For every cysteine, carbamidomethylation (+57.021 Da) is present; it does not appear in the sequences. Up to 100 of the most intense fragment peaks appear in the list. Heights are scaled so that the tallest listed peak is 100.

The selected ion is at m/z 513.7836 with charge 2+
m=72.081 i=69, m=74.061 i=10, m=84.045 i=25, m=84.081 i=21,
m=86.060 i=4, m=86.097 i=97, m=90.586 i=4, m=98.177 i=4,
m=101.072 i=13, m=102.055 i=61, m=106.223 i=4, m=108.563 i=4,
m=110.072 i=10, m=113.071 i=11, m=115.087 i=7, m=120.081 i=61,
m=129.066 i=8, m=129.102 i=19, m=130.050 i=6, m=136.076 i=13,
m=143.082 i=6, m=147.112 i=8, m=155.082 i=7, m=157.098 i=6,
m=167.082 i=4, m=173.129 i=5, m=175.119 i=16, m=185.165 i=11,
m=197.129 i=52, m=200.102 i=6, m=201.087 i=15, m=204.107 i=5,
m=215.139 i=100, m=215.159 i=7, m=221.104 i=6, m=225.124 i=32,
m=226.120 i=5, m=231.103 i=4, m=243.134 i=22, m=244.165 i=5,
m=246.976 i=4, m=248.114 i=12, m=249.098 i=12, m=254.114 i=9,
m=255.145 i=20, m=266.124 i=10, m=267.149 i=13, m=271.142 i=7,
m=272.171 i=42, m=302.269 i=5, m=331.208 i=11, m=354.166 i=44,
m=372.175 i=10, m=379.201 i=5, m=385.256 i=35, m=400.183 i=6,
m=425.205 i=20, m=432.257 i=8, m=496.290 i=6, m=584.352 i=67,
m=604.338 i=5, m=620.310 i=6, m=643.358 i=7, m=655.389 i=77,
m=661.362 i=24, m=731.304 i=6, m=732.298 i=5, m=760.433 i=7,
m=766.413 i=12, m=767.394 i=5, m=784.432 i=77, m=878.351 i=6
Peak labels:
175.12 y1
272.17 y2
385.26 y3
584.35 y5
655.39 y6
784.43 y7
243.13 b2
372.18 b3
255.15 y2-NH3
496.29 y4-NH3
225.12 b2-H2O
354.17 b3-H2O
425.21 b4-H2O
102.06 a1
215.14 a2
115.09 internal AA-CO
143.08 internal AA
200.10 internal AQ
201.09 internal EA
271.14 internal AAQ
400.18 internal EAAQ
84.05 immonium E-H2O
86.10 immonium L/I
101.07 immonium Q
Suggested sequence: ELEAAQLPR
Probability: 0.99
Alternative assignments: none
PTMs: none
Molecular formula: C44H75N13O15
Calculated mass: 1025.5506 Da
Backbone bonds with an ion: 6 of 8
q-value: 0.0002
Species: Anaerostipes caccae
Residues the ladder does not order: E1-L2, A5-Q6

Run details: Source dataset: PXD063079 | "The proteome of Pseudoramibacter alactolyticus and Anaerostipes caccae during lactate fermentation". The study covers Anaerostipes caccae and Pseudoramibacter alactolyticus. Digestion protease: trypsin. Setup: Q Exactive, HCD.